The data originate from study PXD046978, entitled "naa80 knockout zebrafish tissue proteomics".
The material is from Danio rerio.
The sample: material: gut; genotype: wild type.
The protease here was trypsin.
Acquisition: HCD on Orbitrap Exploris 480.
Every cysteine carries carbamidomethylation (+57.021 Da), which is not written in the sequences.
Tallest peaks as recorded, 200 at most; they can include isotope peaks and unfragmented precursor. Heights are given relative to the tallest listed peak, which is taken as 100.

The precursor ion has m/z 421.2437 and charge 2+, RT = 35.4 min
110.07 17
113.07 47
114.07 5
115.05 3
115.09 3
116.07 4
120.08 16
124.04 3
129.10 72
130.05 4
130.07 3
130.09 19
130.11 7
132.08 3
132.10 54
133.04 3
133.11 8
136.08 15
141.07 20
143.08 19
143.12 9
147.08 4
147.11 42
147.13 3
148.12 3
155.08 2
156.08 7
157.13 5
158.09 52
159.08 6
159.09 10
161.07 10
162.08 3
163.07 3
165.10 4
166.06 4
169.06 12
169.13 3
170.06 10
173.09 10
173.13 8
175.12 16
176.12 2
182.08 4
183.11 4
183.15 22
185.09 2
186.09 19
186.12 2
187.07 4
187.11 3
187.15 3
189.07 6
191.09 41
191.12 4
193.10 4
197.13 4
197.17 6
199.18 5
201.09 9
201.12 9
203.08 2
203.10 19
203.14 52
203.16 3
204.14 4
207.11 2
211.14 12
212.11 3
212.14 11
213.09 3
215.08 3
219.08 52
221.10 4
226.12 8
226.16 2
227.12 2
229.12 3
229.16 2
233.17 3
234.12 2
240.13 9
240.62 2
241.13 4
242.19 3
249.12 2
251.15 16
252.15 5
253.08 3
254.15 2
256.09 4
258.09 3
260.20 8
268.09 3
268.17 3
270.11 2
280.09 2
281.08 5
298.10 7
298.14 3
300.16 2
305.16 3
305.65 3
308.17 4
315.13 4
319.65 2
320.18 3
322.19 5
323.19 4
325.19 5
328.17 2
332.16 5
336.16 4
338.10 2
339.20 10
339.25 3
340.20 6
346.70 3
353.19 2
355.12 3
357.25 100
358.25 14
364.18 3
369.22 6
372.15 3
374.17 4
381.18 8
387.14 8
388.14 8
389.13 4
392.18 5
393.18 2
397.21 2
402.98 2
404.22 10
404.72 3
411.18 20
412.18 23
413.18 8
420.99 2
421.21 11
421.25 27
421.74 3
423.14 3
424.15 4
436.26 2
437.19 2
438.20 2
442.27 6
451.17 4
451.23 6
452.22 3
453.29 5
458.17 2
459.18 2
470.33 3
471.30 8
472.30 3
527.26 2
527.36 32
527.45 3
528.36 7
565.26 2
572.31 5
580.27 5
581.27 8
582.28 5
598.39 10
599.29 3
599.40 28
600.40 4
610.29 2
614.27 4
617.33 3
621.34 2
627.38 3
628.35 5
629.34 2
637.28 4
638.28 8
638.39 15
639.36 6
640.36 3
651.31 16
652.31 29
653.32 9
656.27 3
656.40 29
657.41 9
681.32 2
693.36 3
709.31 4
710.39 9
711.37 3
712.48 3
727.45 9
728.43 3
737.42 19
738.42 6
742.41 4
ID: NAEGIPIK
Confidence in the match: very strong
Molecular formula: C37H64N10O12
Explained intensity: 27%
Backbone bonds with an ion: 6 of 7
Taxon: Danio rerio
Precursor neutral mass: 840.473 Da
Cleavage: one end was not made by the enzyme
Peak identities: 129.10 y(1)-H2O, 130.09 y(1)-NH3, 147.11 y(1), 148.12 y(1) M+1, 158.09 a(2), 169.06 b(2)-NH3, 186.09 b(2), 242.19 y(2)-H2O, 260.20 y(2), 268.17 int. GIP, 298.10 b(3)-NH3, 300.16 int. EGI, 315.13 b(3), 355.12 b(4)-NH3, 357.25 y(3), 358.25 y(3) M+1, 372.15 b(4), 397.21 int. EGIP, 470.33 y(4), 527.36 y(5), 528.36 y(5) M+1, 565.26 b(6)-NH3, 638.39 y(6)-H2O, 656.40 y(6), 657.41 y(6) M+1